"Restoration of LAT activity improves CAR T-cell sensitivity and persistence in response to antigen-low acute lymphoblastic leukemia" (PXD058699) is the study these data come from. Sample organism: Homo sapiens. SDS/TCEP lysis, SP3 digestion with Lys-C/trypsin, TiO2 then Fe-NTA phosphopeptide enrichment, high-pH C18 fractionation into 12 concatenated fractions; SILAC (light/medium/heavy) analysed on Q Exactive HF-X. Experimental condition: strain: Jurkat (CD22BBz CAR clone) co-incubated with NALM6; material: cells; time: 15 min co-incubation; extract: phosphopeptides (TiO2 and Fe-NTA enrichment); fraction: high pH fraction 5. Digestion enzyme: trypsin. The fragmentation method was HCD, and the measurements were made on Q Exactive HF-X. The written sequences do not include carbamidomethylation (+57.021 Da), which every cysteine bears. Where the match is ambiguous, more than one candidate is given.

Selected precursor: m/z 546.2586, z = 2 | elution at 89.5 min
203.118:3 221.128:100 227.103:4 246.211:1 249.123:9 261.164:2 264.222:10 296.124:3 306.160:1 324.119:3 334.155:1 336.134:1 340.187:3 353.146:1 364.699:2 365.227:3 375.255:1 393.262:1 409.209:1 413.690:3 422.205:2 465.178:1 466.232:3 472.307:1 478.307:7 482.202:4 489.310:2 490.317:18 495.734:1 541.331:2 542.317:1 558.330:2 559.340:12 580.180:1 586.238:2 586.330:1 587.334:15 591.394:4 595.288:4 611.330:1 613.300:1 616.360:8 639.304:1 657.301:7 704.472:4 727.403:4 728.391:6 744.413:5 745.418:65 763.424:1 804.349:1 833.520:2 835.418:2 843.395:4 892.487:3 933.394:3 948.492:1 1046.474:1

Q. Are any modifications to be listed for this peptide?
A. Yes, it is modified: phosphorylation on S4 and a SILAC label on K8.

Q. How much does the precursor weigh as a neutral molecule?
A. That works out to 1090.503 Da: (m/z − 1.00728) × 2.

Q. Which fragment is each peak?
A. {"a2": 221.128, "internal-PE": 227.103, "y2-H2O": 246.211, "b2": 249.123, "y2": 264.222, "internal-FW-CO": 306.160, "internal-FW": 334.155, "internal-PEL": 340.187, "y3-H2O": 375.255, "y3": 393.262, "y6-NH3 2+": 413.690, "y6 2+": 422.205, "y4-H2O": 472.307, "y4": 490.317, "y7 2+": 495.734, "y5-H3PO4": 559.340, "internal-WS(ph)PE": 580.180, "y5-H2O": 639.304, "y6-H3PO4": 745.418, "y6": 843.395, "y7-H3PO4": 892.487}

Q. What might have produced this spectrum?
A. TFWS(ph)PELK(+4) (confident, 99%)

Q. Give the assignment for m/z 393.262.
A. m/z 393.262 is y3: the last 3 residues (ELK), charge 1+.

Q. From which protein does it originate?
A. ERC protein 2 (ERC2, O15083), residues 184 to 191 (other genes whose proteins hold it: 1).

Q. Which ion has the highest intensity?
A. m/z 221.128, ion a2, the first 2 residues (TF), charge 1+, minus CO.